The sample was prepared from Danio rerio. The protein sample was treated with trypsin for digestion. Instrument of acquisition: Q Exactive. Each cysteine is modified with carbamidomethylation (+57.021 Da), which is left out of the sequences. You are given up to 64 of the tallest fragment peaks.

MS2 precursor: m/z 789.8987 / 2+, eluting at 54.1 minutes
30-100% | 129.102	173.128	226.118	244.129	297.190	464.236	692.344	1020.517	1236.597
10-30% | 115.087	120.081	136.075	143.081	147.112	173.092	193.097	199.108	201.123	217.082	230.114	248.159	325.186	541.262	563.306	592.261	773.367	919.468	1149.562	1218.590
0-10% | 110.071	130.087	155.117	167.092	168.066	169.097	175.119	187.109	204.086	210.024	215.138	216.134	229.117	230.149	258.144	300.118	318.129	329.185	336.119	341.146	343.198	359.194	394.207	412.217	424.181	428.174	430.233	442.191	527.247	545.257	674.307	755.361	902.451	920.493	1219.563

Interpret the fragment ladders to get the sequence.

The precursor appears at m/z 789.8987 with charge 2+; its neutral mass is 1577.783 Da.

Beginning at water plus a proton (19.018), read the y ions from the C-terminus:
y1 147.112: +128.094 = K
y2 248.159: +101.047 = T
y4 464.236: +216.077 = possibly D + T, or E + S
y5 563.306: +99.070 = V
y6 692.344: +129.038 = E
y8 919.468: +227.124 = possibly A + R, or L/I + N, or Q + V
y9 1020.517: +101.049 = T
y10 1149.562: +129.045 = E
y11 1236.597: +87.035 = S
Beyond the last y ion, up to the whole peptide (MH+): 342.19 = possibly R + W

b series (read from the N-terminus; start 1.007, a proton):
b2 143.081: +142.074 = maybe A + A
b3 244.129: +101.048 = T
b4 343.198: +99.069 = V
b5 430.233: +87.035 = S

The steps fix (142.074 Da)TVSET(227.124 Da)EV(216.077 Da)TK, where a mass stands for residues that they leave open.

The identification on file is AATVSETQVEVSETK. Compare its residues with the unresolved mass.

The gap of 142.074 is AA, calculated 142.074.
The gap of 227.124 is QV, calculated 227.127.
The gap of 216.077 is SE, calculated 216.075.
Total: 1577.778 Da calculated, 1577.783 Da from the precursor.

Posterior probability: 99%
Explained peaks: 115.087 a2, 129.102 y1-H2O, 130.087 y1-NH3, 143.081 b2, 147.112 y1, 169.097 int. VS-H2O, 173.092 int. AT, 173.128 int. TV-CO, 187.109 int. VS, 201.123 int. TV, 216.134 a3, 217.082 int. SE, 226.118 b3-H2O, 229.117 int. VE, 230.114 int. TQ, 230.149 y2-H2O, 244.129 b3, 248.159 y2, 300.118 int. SET-H2O, 318.129 int. SET, 325.186 b4-H2O, 329.185 int. TQV, 343.198 b4, 359.194 y3-H2O, 412.217 b5-H2O, 430.233 b5, 464.236 y4, 541.262 b6-H2O, 563.306 y5, 692.344 y6, 902.451 y8-NH3, 919.468 y8, 1020.517 y9, 1149.562 y10, 1218.590 y11-H2O, 1219.563 y11-NH3, 1236.597 y11